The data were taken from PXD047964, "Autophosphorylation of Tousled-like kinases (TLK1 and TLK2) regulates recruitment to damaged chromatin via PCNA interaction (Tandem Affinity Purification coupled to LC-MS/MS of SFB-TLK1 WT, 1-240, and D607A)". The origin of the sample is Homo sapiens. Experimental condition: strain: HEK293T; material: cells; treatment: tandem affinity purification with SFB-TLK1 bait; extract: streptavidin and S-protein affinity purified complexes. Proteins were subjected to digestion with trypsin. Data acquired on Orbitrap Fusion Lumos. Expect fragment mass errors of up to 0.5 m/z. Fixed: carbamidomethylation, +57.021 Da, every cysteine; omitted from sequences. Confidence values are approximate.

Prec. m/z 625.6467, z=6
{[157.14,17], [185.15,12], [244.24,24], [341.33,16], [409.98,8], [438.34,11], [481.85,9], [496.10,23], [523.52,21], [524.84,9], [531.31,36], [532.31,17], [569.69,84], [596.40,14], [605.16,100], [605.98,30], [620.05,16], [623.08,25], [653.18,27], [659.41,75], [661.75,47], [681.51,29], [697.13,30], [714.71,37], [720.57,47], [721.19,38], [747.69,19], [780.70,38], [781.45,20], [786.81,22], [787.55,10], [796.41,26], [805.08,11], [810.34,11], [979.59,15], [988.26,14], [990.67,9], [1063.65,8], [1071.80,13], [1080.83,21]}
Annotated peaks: 244.24 = y(2) +PK, 681.51 = y(6), 341.33 = y(6)++, 990.67 = y(9) +GDH, 569.69 = y(10)++ +F, 605.16 = y(11)++ +A, 661.75 = y(12)++ +L, 697.13 = y(13)++ +A, 747.69 = y(14)++ +T, 185.15 = b(2) +SP, 438.34 = b(8)++, 481.85 = b(9)++ +S, 1063.65 = b(10) +T, 988.26 = b(19)++, 720.57 = b(21)+++ +PS, 810.34 = b(24)+++ +PTA, 721.19 = b(7)-NH3, 157.14 = a(2) or b(3)++, 496.10 = y(9)++ or b(5)-H2O, 659.41 = y(19)+++ or b(19)+++
Likeliest peptide: SPQNSHSHSTPSSSVRPNSPSPTALAFGDHPIVQPK
Reliability: 90%
Elemental formula: C161H250N50O54
Calculated monoisotopic mass: 3747.8353 Da
Precursor mass error: +0.3 ppm
Backbone bonds with an ion: 14 of 35
From protein: Serine/threonine-protein kinase tousled-like 1 (TLK1, Q9UKI8)
Location: 170-205
Measured neutral mass: 3747.837 Da
Order not fixed by the main ion series: S1-P2, Q3-H8, P11-S19, P20-S21, G28-H30, P31-Q34, P35-K36